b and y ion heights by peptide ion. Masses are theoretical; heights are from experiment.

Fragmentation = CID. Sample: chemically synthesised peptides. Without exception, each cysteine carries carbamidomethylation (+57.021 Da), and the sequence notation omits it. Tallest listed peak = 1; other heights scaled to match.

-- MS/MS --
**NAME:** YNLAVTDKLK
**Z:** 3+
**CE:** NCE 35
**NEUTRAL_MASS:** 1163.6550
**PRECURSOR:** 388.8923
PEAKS
130.6021 0.02 [y2^2]
147.1128 0.10 [y1]
194.6496 0.02 [y3^2]
252.1630 0.01 [y4^2]
260.1969 0.03 [y2]
278.1135 0.37 [b2]
302.6869 0.13 [y5^2]
352.2211 0.21 [y6^2]
444.2816 1.00 [y8^2]
462.2347 0.08 [b4]
501.3031 0.54 [y9^2]
503.3188 0.08 [y4]
509.7820 0.01 [b9^2]
561.3031 0.03 [b5]
604.3665 0.24 [y5]
662.3508 0.01 [b6]
703.4349 0.08 [y6]
774.4720 0.04 [y7]

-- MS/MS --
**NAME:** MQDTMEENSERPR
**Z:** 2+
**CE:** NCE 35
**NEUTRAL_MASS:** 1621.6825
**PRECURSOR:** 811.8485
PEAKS
260.1064 0.02 [b2]
272.1717 0.07 [y2]
375.1333 0.03 [b3]
379.6988 0.02 [y6^2]
428.2728 0.12 [y3]
444.2201 0.05 [y7^2]
476.1810 0.02 [b4]
508.7414 0.01 [y8^2]
557.3154 0.01 [y4]
574.2617 0.03 [y9^2]
607.2214 0.03 [b5]
624.7855 1.00 [y10^2]
644.3475 0.02 [y5]
682.2990 0.15 [y11^2]
736.2640 0.03 [b6]
746.3282 0.05 [y12^2]
758.3904 0.14 [y6]
865.3066 0.03 [b7]
887.4330 0.08 [y7]
979.3495 0.01 [b8]
1016.4756 0.02 [y8]
1147.5160 0.01 [y9]
1195.4242 0.02 [b10]
1351.5253 0.09 [b11]
1448.5780 0.02 [b12]

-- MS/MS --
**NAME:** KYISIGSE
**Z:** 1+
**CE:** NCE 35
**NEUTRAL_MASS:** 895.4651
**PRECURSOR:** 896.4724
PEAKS
292.1139 0.04 [y3]
405.2496 0.20 [b3]
492.2816 0.29 [b4]
605.3657 1.00 [b5]
662.3872 0.25 [b6]
749.4192 0.42 [b7]
768.3774 0.14 [y7]

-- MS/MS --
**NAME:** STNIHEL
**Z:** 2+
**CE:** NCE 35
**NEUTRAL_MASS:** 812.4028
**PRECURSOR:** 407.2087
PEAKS
189.0870 0.15 [b2]
303.1299 0.02 [b3]
313.1689 0.02 [y5^2]
341.6614 0.01 [b6^2]
363.6927 0.03 [y6^2]
398.2034 1.00 [y3]
416.2140 0.02 [b4]
511.2875 0.08 [y4]
553.2729 0.02 [b5]
625.3304 0.45 [y5]
682.3155 0.02 [b6]